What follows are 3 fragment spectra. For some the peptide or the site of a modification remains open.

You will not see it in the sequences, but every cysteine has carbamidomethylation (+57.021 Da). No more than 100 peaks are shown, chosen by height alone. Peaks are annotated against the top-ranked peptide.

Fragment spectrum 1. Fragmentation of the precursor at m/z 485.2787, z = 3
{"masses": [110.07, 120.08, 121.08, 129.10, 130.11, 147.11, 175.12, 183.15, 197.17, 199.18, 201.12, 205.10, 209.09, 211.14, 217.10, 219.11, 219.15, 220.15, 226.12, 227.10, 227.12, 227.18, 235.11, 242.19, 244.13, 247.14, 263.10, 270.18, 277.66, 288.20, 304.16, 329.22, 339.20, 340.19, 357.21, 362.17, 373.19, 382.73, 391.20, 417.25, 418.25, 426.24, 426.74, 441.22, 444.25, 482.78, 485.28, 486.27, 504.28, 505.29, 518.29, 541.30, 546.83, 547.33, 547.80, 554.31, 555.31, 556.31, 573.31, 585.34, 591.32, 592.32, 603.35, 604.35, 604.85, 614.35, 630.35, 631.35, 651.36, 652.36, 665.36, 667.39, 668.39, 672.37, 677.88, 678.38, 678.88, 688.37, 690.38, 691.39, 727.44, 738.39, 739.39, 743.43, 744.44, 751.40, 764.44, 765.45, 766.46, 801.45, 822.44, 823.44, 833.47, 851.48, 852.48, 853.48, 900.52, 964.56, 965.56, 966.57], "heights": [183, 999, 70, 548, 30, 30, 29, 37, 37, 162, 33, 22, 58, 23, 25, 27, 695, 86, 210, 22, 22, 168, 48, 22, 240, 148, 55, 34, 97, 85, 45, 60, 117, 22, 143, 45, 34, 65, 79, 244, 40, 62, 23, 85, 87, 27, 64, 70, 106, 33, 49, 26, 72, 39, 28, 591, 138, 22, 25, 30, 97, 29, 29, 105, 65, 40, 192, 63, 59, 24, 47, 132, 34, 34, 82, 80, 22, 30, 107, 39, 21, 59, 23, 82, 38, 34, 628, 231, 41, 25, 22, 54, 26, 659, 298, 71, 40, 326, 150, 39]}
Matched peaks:
ion	m/z
y2	288.20
y3	417.25
y4	554.31
y4^2	277.66
y5	667.39
y6	764.44
y6^2	382.73
y7	851.48
y7^2	426.24
y8	964.56
y8^2	482.78
y9^2	546.83
y10^2	604.35
y11^2	677.88
b2	247.14
b3	362.17
b5	603.35
b6	690.38
b8	900.52
y7-H2O	833.47
b5-H2O	585.34
b6-H2O	672.37
a2	219.15
internal PL-CO	183.15
internal LS	201.12
internal PL	211.14
internal FD-CO	235.11
internal KL	242.19
internal DK	244.13
internal FD	263.10
internal KLS	329.22
internal DKL	357.21
internal FDK	391.20
internal DKLS	444.25
internal FDKL	504.28
immonium H	110.07
immonium F	120.08
immonium F M+1	121.08
a2 M+1	220.15
y3 M+1	418.25
y7^2 M+1	426.74
internal FDKL M+1	505.29
y9^2 M+1	547.33
y4 M+1	555.31
y4 M+2	556.31
y10^2 M+1	604.85
y5 M+1	668.39
y11^2 M+1	678.38
y11^2 M+2	678.88
b6 M+1	691.39
y6 M+1	765.45
y6 M+2	766.46
y7 M+1	852.48
y7 M+2	853.48
y8 M+1	965.56
y8 M+2	966.57
Potential peptides:
- VFDKLSPLHERI, 99%
PTMs: none
Chemical formula: C67H108N18O18
Share of listed intensity explained: 73%
Observed mass: 1452.814 Da
Order taken from the database: R11-I12

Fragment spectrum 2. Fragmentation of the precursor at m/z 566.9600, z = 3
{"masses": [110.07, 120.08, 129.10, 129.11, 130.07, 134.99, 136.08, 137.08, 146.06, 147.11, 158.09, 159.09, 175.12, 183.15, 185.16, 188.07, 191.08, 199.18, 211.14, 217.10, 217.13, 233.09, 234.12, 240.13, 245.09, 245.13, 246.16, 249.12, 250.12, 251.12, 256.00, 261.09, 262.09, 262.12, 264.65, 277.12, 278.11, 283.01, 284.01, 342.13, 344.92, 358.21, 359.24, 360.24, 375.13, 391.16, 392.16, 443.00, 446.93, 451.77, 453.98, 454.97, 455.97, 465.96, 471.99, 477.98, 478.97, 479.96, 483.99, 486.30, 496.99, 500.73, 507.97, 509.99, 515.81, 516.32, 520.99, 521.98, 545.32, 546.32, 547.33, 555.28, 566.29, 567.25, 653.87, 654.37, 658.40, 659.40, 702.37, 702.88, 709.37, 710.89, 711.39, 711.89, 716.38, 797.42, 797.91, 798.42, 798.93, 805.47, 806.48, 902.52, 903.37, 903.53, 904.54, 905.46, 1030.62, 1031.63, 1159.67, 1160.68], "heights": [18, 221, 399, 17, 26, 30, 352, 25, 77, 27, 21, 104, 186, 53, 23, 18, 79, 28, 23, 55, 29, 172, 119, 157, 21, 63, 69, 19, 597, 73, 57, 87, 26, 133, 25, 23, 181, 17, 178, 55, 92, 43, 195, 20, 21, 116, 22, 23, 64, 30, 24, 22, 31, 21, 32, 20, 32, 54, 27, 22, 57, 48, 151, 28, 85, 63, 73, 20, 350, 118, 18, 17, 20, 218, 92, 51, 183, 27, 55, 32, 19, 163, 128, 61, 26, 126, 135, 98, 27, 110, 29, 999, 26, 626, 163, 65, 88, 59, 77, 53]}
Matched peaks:
ion	m/z
y1	175.12
y2	246.16
y3	359.24
y4	545.32
y5	658.40
y6	805.47
y7	902.52
y7^2	451.77
y8	1030.62
y8^2	515.81
y9	1159.67
y10^2	653.87
y11^2	710.89
b2	278.11
y1-NH3	158.09
y4-NH3^2	264.65
y11-NH3^2	702.37
b2-NH3	261.09
a2	250.12
internal PF-CO	217.13
internal NF-CO	234.12
internal PF	245.13
internal FE-CO	249.12
internal NF	262.12
internal FE	277.12
internal PFL	358.21
internal NFE	391.16
internal KPFL	486.30
immonium F	120.08
immonium R	129.11
immonium Y	136.08
immonium W	159.09
immonium Y M+1	137.08
a2 M+1	251.12
b2-NH3 M+1	262.09
y3 M+1	360.24
internal NFE M+1	392.16
y8^2 M+1	516.32
y4 M+1	546.32
y4 M+2	547.33
y10^2 M+1	654.37
y5 M+1	659.40
y11^2 M+1	711.39
y11^2 M+2	711.89
y6 M+1	806.48
y7 M+1	903.53
y7 M+2	904.54
y8 M+1	1031.63
y9 M+1	1160.68
Potential peptides:
- NYNFEKPFLWLAR with an M+1 precursor, 55%
- NYN[+0.9840]FEKPFLWLAR, 25%
- N[+0.9840]YNFEKPFLWLAR, 5%
Observed mass: 1697.858 Da (M+1 peak)

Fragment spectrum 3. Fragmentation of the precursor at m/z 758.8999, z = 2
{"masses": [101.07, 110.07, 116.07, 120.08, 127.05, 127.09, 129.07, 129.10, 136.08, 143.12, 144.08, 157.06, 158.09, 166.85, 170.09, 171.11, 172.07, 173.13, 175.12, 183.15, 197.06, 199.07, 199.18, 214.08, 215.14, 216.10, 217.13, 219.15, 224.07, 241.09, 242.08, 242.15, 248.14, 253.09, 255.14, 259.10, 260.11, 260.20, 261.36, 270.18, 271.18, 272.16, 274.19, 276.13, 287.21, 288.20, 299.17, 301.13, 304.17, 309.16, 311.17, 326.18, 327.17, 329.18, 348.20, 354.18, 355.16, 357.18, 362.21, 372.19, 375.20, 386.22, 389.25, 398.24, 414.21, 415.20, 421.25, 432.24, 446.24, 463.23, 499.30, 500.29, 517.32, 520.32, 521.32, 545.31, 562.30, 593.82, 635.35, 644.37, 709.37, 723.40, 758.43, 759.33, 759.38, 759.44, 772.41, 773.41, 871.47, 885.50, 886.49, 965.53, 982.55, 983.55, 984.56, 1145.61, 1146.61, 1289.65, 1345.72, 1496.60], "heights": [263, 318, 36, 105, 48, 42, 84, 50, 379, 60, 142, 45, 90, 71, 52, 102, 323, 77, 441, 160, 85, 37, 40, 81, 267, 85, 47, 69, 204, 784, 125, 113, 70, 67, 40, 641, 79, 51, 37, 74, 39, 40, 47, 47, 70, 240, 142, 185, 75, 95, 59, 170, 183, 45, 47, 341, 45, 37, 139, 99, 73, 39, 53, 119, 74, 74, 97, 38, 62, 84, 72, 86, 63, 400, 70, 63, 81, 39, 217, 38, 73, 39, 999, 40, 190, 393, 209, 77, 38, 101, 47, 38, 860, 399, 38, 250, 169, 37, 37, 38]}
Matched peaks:
ion	m/z
y1	175.12
y2	274.19
y3	421.25
y4	520.32
y5	635.35
y6	772.41
y7	885.50
y8	982.55
y9	1145.61
y11	1345.72
b1	172.07
b2	259.10
b3	372.19
y1-NH3	158.09
b2-H2O	241.09
b2-NH3	242.08
b3-H2O	354.18
b3-NH3	355.16
a1	144.08
internal HD	253.09
internal PLH	348.20
internal PLHD	463.23
internal PLHDV	562.30
internal PLHDVF	709.37
immonium Q	101.07
immonium H	110.07
immonium F	120.08
immonium Y	136.08
b2 M+1	260.11
y4 M+1	521.32
y6 M+1	773.41
y8 M+1	983.55
y8 M+2	984.56
y9 M+1	1146.61
Potential peptides:
- [+43.0058]-QSIYPLHDVFVR, 99%
PTMs: carbamylation on the N-terminus
Chemical formula: C70H105N19O19
Share of listed intensity explained: 54%
Observed mass: 1515.785 Da
Order taken from the database: none

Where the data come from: The sample material stems from Homo sapiens. How were the ions fragmented? By HCD.